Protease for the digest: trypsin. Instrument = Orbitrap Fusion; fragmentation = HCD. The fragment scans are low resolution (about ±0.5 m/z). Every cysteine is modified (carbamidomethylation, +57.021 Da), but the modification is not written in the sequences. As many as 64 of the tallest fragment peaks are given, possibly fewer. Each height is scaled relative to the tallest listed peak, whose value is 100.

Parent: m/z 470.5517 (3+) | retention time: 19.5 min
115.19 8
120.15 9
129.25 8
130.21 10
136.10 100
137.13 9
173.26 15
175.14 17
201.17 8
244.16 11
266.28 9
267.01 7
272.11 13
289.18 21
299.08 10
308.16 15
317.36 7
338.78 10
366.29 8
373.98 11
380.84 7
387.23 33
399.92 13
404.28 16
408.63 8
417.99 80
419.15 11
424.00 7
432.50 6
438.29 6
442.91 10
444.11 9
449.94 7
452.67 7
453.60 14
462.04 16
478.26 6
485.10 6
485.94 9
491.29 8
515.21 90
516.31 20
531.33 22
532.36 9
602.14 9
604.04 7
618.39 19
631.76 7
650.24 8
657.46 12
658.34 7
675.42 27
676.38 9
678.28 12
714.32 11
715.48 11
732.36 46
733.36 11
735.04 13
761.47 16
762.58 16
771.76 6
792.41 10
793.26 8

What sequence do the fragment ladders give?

At charge 3+, a precursor m/z of 470.5517 gives a neutral mass of 1408.633 Da.

y series | from C-terminus | start H2O + H+ (19.018):
y1 175.14: +156.12 = R
y2 289.18: +114.04 = N
y4 531.33: +242.15 = a gap consistent with E + L/I, or K/Q + N
y6 675.42: +144.09 = a gap consistent with G + S
y7 732.36: +56.94 = G
The last y ion falls 677.28 short of MH+, which corresponds to a gap, not read here

b series, N-terminal residue first, counted from a proton (1.007):
b2 272.11: +271.10 = a gap consistent with D + R
b3 387.23: +115.12 = D
b4 515.21: +127.98 = K/Q
b5 678.28: +163.07 = Y
b ion 792.41: +114.13 = perhaps N, or G + G

Joining the ladders at b 792.41 and y 675.42: 57.18 = G
Joining the ladders at b 792.41 and y 531.33: 86.91 = S

Putting the steps together: <271.10>D(K/Q)YGGS<242.15>NR. This is not a full sequence.

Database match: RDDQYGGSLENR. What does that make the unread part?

Gap 271.10 -> RD (271.128)
Gap 242.15 -> LE (242.127)
Total: 1408.633 Da calculated, 1408.633 Da from the precursor.

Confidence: secure, 99%
Peak identities: 129.25 (a1+) | 136.10 (imm. Y) | 175.14 (y1+) | 244.16 (a2+) | 266.28 (y4++) | 272.11 (b2+) | 289.18 (y2+) | 387.23 (b3+) | 515.21 (b4+) | 516.31 (b4+ 13C) | 531.33 (y4+) | 532.36 (y4+ 13C) | 618.39 (y5+ or b11++) | 675.42 (y6+) | 676.38 (y6+ 13C) | 678.28 (b5+) | 732.36 (y7+) | 733.36 (y7+ 13C) | 792.41 (b7+)